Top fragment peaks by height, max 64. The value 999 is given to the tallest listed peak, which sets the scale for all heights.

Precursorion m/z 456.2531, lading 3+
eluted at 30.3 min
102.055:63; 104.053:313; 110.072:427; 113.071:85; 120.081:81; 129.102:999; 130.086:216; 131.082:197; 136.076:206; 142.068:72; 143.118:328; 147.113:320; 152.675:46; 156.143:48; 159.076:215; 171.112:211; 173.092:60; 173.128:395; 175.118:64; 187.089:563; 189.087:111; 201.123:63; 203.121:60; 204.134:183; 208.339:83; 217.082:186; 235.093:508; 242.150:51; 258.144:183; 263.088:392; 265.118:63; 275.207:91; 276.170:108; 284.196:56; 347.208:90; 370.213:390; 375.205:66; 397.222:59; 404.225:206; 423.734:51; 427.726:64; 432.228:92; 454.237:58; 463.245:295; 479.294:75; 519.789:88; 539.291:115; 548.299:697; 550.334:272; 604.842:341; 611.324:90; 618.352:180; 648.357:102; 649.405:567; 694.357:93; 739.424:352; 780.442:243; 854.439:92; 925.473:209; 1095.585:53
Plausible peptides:
- ASLGLADHRELGK (0.99)
Modified residues: none; Chemical formula: C58H99N19O19; Error: +0.7 ppm; Matched intensity: 48%; Cleavages seen: 9 of 12; Source protein: Nck-associated protein 1 (NCKAP1, Q9Y2A7); Location: 502-514; Protein's organism: Homo sapiens; Neutral mass: 1365.737 Da
Ion assignments: 129.102 y1-18 | 548.299 y10^2+ | 110.072 immonium H | 370.213 y6^2+ | 739.424 y6 | 604.842 y11^2+ | 147.113 y1 | 463.245 y8^2+ | 130.086 y1-17 | 159.076 b2 | 925.473 y8 | 131.082 a2 | 204.134 y2 | 258.144 internal SLG | 539.291 y10-18^2+ | 648.357 y12^2+ | 854.439 y7 | 519.789 y9^2+ | 427.726 y7^2+ | 102.055 immonium E | 454.237 y8-18^2+ | 284.196 internal LGL | 1095.585 y10 | 242.150 internal GLA
Probably mixed in: MMVAGFKK/2 at m/z 456.25, with 263.088 b2 | 275.207 y2 | 479.294 y4 | 550.334 y5 | 649.405 y6 | 780.442 y7

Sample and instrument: The sample derives from Homo sapiens. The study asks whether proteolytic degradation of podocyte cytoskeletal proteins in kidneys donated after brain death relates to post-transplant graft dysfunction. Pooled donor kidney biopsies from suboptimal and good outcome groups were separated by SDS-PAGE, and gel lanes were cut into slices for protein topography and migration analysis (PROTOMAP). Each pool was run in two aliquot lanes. Sample conditions: run type: fraction series; material: kidney cortex biopsy, pooled; fraction: gel slice 07. Protease for the digest: trypsin. The instrument was Q Exactive HF.